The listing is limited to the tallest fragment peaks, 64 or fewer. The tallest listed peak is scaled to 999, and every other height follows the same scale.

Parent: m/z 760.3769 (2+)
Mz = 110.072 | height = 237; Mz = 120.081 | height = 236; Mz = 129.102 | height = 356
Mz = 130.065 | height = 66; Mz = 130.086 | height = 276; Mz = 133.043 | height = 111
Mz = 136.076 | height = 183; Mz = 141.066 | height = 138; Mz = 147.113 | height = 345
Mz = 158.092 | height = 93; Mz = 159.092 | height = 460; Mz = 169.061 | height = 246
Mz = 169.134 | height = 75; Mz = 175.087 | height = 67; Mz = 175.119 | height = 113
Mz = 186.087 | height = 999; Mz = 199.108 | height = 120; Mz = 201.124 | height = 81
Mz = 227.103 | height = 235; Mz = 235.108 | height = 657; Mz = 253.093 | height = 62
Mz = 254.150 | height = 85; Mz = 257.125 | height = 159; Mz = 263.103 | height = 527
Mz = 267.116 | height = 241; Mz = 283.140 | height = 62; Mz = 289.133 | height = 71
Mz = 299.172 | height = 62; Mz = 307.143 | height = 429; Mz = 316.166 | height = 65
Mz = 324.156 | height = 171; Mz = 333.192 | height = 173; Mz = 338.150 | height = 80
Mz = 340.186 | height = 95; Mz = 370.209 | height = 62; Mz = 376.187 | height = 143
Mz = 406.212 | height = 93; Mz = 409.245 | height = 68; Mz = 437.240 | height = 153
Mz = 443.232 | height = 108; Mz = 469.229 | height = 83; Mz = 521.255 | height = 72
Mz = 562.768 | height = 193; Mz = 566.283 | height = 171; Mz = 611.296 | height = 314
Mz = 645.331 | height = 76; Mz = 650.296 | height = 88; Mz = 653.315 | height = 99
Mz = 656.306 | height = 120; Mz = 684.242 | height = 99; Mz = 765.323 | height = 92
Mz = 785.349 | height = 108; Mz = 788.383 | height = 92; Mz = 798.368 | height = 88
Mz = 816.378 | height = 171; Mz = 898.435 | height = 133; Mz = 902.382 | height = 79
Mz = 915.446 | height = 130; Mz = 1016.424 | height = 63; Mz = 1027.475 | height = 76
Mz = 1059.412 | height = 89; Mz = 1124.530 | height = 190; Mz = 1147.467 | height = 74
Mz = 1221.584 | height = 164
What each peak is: y1 147.113; y2 307.143; y3 406.212; y5 656.306; y6 785.349; y7 898.435; y8 1027.475; y9 1124.530; y9(2+) 562.768; y10 1221.584; y10(2+) 611.296; b2 186.087; b3 299.172; y1-18 129.102; y1-17 130.086; y2-18 289.133; b2-17 169.061; a2 158.092; int(PPE) 324.156; int(PEI) 340.186; int(IPPE) 437.240; int(PEIE) 469.229; int(PPEIE) 566.283; int(PPEIES) 653.315; imm. C(cam) 133.043; imm. Y 136.076
Assignment: ANIPPEIESYVC[Carbamidomethyl]K
ID confidence: near certain
Modifications: carbamidomethylation on C12 | Monoisotopic mass: 1518.7388 Da | Mass error: +0.3 ppm | Explained intensity: 49% | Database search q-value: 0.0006 | Protein: Adenylosuccinate lyase (purB, Q99SX9) | Position in protein: 188-200 | Organism: Staphylococcus aureus | Cleavage: one end was not made by the enzyme | Order not shown by the fragments: A1-N2, S9-Y10

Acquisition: The sample was sourced from Staphylococcus aureus. The sample: strain: SA191REV (sequence type 239); material: cells; medium: LB. The proteins had been digested by trypsin. Mass spectrometer used: Q Exactive HF.